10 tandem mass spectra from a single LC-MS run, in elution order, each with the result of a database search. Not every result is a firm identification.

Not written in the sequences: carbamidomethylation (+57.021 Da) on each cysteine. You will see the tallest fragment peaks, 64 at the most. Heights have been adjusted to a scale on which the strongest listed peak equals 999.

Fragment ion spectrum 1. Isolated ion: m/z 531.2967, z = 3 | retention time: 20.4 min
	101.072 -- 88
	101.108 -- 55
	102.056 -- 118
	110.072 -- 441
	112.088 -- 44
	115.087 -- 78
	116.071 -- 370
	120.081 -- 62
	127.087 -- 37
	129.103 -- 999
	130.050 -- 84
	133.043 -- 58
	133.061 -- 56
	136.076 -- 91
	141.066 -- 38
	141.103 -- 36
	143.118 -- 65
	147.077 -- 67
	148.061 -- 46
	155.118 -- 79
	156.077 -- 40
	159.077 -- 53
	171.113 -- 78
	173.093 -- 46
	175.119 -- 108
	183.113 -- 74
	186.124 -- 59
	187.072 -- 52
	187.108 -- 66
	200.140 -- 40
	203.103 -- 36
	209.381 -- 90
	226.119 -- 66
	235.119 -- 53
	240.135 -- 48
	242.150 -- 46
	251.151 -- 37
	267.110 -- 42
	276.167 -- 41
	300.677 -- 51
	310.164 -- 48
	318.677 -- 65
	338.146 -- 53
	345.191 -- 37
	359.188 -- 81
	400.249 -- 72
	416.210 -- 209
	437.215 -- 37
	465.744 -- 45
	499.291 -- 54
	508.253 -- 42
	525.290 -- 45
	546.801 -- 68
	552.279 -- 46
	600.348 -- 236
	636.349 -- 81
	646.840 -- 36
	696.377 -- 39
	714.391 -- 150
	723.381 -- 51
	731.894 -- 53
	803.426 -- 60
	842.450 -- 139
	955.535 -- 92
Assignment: KAVAEHLQNPQVRT isolated at M+1 99%
Theoretical neutral mass: 1589.8638 Da | Share of listed intensity explained: 40% | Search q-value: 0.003
Annotation:
  110.072 immonium H
  600.348 y5
  714.391 y6
  842.450 y7
  102.056 y1-H2O
  955.535 y8
  101.072 immonium Q
  636.349 b6
  183.113 b2-NH3
  546.801 y9 2+
  318.677 b6 2+
  101.108 a1
  499.291 b5
  731.894 y13 2+
  338.146 int AEH
  723.381 y13-NH3 2+
  300.677 y5 2+
  310.164 b6-NH3 2+
  242.150 int AVA
  525.290 p-NH3 3+
  112.088 immonium R-NH3
  508.253 int EHLQ
  276.167 y2
  200.140 b2
  696.377 y12 2+
  437.215 int VAEH
  646.840 y11 2+
  141.103 b3-H2O 2+

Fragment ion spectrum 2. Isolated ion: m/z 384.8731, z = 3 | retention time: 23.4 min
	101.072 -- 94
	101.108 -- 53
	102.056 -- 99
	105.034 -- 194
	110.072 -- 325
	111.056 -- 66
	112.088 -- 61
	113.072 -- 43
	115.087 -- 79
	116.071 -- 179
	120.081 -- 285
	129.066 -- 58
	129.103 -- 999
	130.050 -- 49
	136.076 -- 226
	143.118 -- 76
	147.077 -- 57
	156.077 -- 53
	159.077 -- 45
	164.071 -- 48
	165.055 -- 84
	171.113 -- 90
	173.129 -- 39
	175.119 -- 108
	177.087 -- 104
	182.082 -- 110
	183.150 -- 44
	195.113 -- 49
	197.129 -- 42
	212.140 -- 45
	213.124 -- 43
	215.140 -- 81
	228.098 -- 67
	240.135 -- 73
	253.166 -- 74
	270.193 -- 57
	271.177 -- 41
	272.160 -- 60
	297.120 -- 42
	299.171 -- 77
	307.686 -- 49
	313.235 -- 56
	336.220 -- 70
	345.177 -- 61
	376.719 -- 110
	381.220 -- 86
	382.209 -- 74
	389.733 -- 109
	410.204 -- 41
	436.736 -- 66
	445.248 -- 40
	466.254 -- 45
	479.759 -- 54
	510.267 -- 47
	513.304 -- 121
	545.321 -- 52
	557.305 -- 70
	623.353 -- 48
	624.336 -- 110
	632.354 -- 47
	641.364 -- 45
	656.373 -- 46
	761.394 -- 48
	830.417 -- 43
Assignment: KTDLRFQSSA 95%
Theoretical neutral mass: 1151.5935 Da | Share of listed intensity explained: 20% | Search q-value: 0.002
Annotation:
  120.081 immonium F
  177.087 y2
  101.072 immonium Q
  381.220 b6 2+
  299.171 b5-NH3 2+
  436.736 b7-NH3 2+
  345.177 b3
  112.088 immonium R-NH3
  479.759 b8-H2O 2+
  101.108 a1
  307.686 b5 2+
  159.077 y2-H2O
  212.140 b2-H2O
  213.124 b2-NH3
  445.248 b7 2+

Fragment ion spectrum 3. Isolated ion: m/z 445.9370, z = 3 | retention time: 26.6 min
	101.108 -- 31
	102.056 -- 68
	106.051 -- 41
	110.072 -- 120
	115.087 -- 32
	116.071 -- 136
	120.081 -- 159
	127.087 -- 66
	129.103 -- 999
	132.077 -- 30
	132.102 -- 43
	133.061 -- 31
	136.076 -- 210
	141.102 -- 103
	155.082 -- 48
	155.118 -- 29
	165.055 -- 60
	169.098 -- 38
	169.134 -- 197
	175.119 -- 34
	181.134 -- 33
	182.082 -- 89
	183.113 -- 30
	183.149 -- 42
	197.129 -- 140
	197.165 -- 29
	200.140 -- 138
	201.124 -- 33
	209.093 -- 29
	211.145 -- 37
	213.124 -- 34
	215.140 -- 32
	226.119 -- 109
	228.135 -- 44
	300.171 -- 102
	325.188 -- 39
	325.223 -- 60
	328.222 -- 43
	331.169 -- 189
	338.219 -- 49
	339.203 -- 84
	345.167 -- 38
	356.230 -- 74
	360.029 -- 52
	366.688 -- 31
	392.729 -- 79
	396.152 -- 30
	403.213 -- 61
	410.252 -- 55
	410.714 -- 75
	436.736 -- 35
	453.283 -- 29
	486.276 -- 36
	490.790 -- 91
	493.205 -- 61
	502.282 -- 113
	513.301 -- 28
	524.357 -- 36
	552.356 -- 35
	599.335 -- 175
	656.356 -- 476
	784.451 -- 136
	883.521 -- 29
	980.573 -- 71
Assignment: KNLPVKGPVRMP 99%
Theoretical neutral mass: 1334.7857 Da | Share of listed intensity explained: 36% | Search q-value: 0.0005
Annotation:
  656.356 y6
  599.335 y5
  116.071 y1
  784.451 y7
  502.282 y4
  226.119 b2-NH3
  300.171 y5 2+
  490.790 y9 2+
  339.203 b3-NH3
  392.729 y7 2+
  356.230 b3
  980.573 y9
  403.213 y3
  325.223 int PVK
  410.252 int GPVR
  338.219 b3-H2O
  325.188 int NLP
  524.357 a5
  552.356 b5
  101.108 a1
  453.283 b4
  883.521 y8

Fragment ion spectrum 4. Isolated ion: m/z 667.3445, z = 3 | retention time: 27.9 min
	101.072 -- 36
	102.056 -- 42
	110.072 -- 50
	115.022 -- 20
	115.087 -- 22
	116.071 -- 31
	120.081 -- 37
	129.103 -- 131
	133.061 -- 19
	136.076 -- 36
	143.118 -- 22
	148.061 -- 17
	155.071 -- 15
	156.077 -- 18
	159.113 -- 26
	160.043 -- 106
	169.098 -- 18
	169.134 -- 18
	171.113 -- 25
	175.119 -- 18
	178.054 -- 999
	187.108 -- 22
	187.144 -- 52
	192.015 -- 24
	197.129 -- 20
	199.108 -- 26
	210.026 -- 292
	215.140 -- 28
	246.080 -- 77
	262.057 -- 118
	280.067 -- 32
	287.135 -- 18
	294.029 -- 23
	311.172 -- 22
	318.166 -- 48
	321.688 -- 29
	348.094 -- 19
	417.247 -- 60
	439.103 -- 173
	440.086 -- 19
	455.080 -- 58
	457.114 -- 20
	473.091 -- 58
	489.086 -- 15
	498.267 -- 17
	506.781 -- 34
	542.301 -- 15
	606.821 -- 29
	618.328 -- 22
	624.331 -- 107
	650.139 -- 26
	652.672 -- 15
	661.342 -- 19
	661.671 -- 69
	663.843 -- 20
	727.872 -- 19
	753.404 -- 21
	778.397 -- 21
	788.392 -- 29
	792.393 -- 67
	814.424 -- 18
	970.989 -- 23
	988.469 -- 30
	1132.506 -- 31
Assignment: RTRVEQLEAENQELRE 90%
Theoretical neutral mass: 1999.0083 Da | Share of listed intensity explained: 16% | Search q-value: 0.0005
Annotation:
  661.671 p-NH3 3+
  792.393 b13 2+
  417.247 y3
  102.056 immonium E
  101.072 immonium Q
  506.781 b8 2+
  988.469 y8
  606.821 b10 2+
  321.688 b5 2+
  788.392 y6
  753.404 b6-NH3
  663.843 b11 2+
  661.342 p-H2O 3+
  727.872 b12 2+
  287.135 y2-NH3
  498.267 b8-NH3 2+
  148.061 y1
  542.301 b9 2+

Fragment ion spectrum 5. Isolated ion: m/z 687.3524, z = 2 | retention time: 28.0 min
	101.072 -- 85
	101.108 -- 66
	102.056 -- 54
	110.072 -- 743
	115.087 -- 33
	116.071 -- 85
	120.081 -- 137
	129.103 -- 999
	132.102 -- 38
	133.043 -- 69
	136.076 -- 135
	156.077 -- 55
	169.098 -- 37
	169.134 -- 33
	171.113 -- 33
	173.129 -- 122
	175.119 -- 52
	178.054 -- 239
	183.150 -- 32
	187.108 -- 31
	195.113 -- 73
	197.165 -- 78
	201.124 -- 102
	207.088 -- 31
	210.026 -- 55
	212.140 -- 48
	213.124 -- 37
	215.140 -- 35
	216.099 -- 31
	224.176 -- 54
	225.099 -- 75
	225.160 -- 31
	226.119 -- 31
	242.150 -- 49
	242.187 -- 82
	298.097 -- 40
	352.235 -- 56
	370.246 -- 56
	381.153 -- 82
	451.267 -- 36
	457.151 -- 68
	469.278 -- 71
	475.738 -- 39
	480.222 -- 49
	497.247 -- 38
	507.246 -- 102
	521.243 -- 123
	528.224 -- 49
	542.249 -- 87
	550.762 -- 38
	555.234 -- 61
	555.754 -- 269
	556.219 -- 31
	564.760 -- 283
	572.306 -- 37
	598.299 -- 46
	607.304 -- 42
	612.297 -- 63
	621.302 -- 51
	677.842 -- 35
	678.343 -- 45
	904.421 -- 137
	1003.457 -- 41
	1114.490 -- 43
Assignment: KLQSDATCHSLL isolated at M+1 99%
Theoretical neutral mass: 1371.6816 Da | Share of listed intensity explained: 42% | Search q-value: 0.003
Annotation:
  110.072 immonium H
  564.760 b10 2+
  555.754 b10-H2O 2+
  904.421 b8
  521.243 b9 2+
  101.072 immonium Q
  242.187 b2
  469.278 y4
  133.043 immonium C(cam)
  101.108 a1
  612.297 b11-H2O 2+
  352.235 b3-H2O
  370.246 b3
  224.176 b2-H2O
  621.302 b11 2+
  678.343 p-NH3 2+
  1114.490 y10-NH3
  1003.457 y9
  132.102 y1
  572.306 b5
  451.267 y4-H2O
  677.842 p-H2O 2+
  225.160 b2-NH3

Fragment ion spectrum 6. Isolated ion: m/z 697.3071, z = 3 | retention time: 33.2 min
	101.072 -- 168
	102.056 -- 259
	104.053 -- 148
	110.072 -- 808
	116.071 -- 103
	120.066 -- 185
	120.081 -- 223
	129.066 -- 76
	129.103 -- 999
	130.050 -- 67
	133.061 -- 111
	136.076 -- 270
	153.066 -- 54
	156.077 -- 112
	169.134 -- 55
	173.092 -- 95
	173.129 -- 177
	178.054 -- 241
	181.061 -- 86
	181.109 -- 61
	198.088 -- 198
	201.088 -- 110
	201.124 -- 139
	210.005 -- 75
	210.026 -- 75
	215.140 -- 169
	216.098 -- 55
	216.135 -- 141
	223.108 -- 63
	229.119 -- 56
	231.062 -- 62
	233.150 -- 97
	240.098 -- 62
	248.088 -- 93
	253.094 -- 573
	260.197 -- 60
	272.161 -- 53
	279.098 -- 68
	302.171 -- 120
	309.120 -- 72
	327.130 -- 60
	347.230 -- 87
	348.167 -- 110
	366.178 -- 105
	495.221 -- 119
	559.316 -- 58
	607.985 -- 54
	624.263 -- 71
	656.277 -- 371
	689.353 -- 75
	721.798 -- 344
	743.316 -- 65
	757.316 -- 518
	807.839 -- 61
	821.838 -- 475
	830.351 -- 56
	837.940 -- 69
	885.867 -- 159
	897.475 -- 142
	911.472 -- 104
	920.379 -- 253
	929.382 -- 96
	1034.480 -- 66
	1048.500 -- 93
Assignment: HDLEESEERADMAEQSLT 99%
Theoretical neutral mass: 2088.8906 Da | Share of listed intensity explained: 58% | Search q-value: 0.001
Annotation:
  110.072 immonium H
  253.094 b2
  757.316 b13 2+
  821.838 b14 2+
  656.277 b11 2+
  721.798 b12 2+
  102.056 y1-H2O
  920.379 b16-H2O 2+
  198.088 int QS-H2O
  120.066 y1
  173.129 int SL-CO
  215.140 y2-H2O
  101.072 immonium Q
  885.867 b15 2+
  104.053 immonium M
  201.124 int SL
  302.171 y3-H2O
  495.221 b4
  201.088 int AE
  348.167 b3-H2O
  366.178 b3
  233.150 y2
  929.382 b16 2+
  173.092 int AE-CO
  624.263 b5
  229.119 int DL
  216.098 int QS

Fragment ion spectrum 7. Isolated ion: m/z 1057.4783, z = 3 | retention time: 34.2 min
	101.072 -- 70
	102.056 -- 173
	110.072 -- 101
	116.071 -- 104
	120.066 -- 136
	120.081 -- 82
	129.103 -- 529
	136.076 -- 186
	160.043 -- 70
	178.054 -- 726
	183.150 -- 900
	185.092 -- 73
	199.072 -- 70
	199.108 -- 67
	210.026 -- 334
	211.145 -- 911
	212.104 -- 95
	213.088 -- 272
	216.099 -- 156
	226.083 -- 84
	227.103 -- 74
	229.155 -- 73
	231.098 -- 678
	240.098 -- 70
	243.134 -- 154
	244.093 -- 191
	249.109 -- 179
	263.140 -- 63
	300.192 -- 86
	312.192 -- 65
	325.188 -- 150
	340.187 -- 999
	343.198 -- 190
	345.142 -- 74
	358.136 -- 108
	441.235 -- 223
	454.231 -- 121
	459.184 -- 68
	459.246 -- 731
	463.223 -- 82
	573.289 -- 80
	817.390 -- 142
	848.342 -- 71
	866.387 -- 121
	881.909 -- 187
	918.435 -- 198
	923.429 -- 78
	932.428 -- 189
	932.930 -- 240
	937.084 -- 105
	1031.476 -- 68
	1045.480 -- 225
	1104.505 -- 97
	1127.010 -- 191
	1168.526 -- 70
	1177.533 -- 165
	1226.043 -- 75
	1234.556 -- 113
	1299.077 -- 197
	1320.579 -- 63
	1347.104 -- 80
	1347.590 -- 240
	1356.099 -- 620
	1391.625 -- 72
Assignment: KVDNSCLTGESEAQSRTPEYTNENPLET isolated at M+1 99%
Theoretical neutral mass: 3168.4153 Da | Share of listed intensity explained: 69% | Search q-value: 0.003
Annotation:
  340.187 int PLE
  211.145 b2-NH3
  459.246 y4
  231.098 y2-H2O
  1356.099 b24 2+
  1347.590 b24-NH3 2+
  932.930 b17 2+ M+1
  1045.480 b19 2+
  441.235 y4-H2O
  918.435 b8
  1299.077 b23 2+
  244.093 int NE
  1127.010 b20 2+
  343.198 b3
  932.428 b17 2+
  881.909 b16 2+
  136.076 immonium Y
  249.109 y2
  102.056 y1-H2O
  1177.533 b21 2+
  216.099 int QS
  243.134 int LE
  325.188 b3-H2O
  817.390 b7
  120.066 y1
  454.231 int ENPL
  1234.556 b22 2+
  358.136 int NEN
  1104.505 b10
  212.104 int NP
  226.083 int NE-H2O
  573.289 y5
  1347.104 b24-H2O 2+
  923.429 b17-H2O 2+
  1226.043 b22-NH3 2+
  227.103 int PE
  345.142 int TNE
  1391.625 b13
  1168.526 b21-H2O 2+
  101.072 immonium Q
  459.184 int TNEN
  199.108 int TP
  1320.579 b12

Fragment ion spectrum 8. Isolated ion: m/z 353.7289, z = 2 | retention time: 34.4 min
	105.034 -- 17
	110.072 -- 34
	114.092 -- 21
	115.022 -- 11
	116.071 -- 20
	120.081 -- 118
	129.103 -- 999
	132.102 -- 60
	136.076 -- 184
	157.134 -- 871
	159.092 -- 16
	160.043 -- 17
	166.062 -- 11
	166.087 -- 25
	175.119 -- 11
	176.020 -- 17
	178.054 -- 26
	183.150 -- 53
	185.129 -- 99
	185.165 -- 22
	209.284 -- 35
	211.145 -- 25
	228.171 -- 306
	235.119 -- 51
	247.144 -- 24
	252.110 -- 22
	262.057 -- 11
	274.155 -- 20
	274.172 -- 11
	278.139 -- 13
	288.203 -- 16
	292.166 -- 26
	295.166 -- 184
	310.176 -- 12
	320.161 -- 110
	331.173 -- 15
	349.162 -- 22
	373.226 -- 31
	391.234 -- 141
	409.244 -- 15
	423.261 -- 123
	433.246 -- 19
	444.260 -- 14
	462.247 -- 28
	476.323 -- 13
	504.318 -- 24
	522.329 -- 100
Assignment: IAIVPPP 25%; else IALVPPP 25%; else LALVPPP 25%
The sequence fits with Ile and with Leu.
Annotation for the first candidate:
  157.134 a2
  391.234 y4-H2O
  522.329 y5
  185.129 b2
  292.166 y3-H2O
  116.071 y1
  409.244 y4
  476.323 b5-H2O
  310.176 y3

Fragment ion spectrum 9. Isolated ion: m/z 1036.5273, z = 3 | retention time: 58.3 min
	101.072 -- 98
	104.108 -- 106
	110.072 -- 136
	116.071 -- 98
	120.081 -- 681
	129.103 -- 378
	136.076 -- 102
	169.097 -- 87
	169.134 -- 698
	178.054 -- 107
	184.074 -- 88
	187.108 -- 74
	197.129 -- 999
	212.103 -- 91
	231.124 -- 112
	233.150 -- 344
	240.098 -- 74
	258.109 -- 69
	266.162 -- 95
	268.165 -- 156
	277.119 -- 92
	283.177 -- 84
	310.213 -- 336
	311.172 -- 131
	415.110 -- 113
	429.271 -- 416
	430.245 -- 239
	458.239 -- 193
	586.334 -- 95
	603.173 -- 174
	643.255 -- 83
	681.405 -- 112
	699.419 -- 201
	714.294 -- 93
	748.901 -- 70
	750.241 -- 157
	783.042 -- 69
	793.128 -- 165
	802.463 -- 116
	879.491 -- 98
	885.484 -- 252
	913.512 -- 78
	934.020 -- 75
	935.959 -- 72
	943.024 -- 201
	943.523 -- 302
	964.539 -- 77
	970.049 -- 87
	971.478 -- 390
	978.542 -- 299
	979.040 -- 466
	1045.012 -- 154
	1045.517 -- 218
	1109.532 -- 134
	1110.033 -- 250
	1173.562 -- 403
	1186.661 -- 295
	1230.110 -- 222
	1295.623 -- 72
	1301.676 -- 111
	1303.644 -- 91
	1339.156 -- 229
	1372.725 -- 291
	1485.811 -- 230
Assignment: KHYAVNFPLRDGIDDEAFEQIFAPVIT isolated at M+2 90%
Theoretical neutral mass: 3104.5607 Da | Share of listed intensity explained: 37% | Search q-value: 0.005
Annotation:
  120.081 immonium F
  429.271 y4
  1173.562 b20 2+
  971.478 b17 2+
  233.150 y2
  310.213 int PVI
  1110.033 b19 2+ M+1
  1339.156 b23 2+
  1230.110 b21 2+
  1045.517 b18 2+ M+1
  458.239 int VNFP
  268.165 int APV
  1045.012 b18 2+
  110.072 immonium H
  1109.532 b19 2+
  136.076 immonium Y
  101.072 immonium Q
  266.162 b2
  1303.644 b22 2+
  935.959 b16 2+

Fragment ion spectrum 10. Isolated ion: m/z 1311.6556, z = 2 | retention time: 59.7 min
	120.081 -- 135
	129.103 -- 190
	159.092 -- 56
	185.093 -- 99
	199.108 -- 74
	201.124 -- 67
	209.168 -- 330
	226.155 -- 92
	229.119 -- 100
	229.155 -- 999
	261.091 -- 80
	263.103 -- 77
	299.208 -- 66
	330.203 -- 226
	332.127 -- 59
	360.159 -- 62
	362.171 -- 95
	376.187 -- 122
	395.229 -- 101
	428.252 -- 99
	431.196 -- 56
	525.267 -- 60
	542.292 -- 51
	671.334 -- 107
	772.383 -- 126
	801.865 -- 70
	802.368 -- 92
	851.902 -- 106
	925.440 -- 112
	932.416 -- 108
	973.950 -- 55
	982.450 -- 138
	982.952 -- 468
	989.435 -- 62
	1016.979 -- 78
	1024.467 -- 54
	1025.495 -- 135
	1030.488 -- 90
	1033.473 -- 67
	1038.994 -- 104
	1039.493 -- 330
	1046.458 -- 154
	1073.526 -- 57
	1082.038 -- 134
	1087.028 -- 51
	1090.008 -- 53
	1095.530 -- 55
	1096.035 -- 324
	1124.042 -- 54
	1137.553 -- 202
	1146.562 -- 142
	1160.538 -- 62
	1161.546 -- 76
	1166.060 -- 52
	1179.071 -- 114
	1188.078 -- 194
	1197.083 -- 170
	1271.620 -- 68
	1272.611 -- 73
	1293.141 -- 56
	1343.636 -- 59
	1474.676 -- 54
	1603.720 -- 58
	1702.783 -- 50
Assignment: KGIENETCGGPKAMEVFDLLTTPI isolated at M+2 98%
Theoretical neutral mass: 2619.2924 Da | Share of listed intensity explained: 68% | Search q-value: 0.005
Annotation:
  229.155 y2
  982.952 b18 2+ M+1
  1039.493 b19 2+ M+1
  1096.035 b20 2+ M+1
  330.203 y3
  1137.553 b21-NH3 2+
  1188.078 b22-NH3 2+
  1046.458 b10
  982.450 b18 2+
  120.081 immonium F
  772.383 b7
  376.187 int EVF
  932.416 b8
  671.334 b6
  1038.994 b19 2+
  229.119 int EV
  428.252 b4
  362.171 int VFD
  226.155 int PK
  802.368 b15 2+ M+1
  1030.488 b19-NH3 2+
  261.091 int ME
  263.103 int FD
  1161.546 y21 2+
  199.108 int TP
  801.865 b15 2+
  1271.620 b12
  201.124 int EV-CO
  299.208 b3
  360.159 int MEV
  989.435 b9
  525.267 b5-NH3
  332.127 int AME
  431.196 int AMEV
  1095.530 b20 2+
  1087.028 b20-NH3 2+
  542.292 b5

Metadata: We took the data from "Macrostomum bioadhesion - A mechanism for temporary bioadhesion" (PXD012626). Origin (species): Macrostomum lignano. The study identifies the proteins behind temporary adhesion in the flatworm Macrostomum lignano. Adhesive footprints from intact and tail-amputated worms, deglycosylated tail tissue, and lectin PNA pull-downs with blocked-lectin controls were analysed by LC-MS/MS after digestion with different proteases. Recorded for this sample: strain: DV1; material: tail tissue; extract: deglycosylated. Proteolytic enzyme: Lys-N. The fragmentation method was HCD, and the measurements were made on Q Exactive.